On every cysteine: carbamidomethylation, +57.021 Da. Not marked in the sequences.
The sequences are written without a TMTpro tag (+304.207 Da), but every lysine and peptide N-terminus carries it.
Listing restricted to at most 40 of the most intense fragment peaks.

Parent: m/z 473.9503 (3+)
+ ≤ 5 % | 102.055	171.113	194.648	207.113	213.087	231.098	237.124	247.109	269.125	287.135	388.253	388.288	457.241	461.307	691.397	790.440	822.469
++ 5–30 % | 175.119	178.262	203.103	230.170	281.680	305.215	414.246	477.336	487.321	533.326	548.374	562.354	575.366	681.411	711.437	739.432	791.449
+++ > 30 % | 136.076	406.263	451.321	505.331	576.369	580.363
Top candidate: TVAYTEK - firm
Mods: only the fixed ones
Elemental formula: C52[13C]14H108N10[15N]4O19
Share of listed intensity explained: 82%
Ions assigned: y(1) +K at 451.32, y(2) +E at 580.36, y(3) +T at 681.41, b(1) +T at 406.26, b(2) +V at 505.33, b(3) +A at 576.37, b(4) +Y at 739.43, y(2)-H2O at 562.35, y(2)-H2O^2+ at 281.68, b(2)-H2O at 487.32, b(5)-H2O at 822.47, a(2) at 477.34, a(3) at 548.37, a(4) at 711.44, int. VA at 171.11, int. TE-CO at 203.10, int. TE-H2O at 213.09, int. TE at 231.10, E immonium at 102.06, Y immonium at 136.08, cleaved tag at 305.22

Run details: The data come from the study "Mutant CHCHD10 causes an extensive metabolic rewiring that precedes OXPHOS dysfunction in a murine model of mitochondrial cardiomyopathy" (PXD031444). Origin (species): Mus musculus. The sample: material: heart. Proteins were proteolysed with trypsin. Spectra were acquired by HCD fragmentation; the instrument was Orbitrap Fusion Lumos.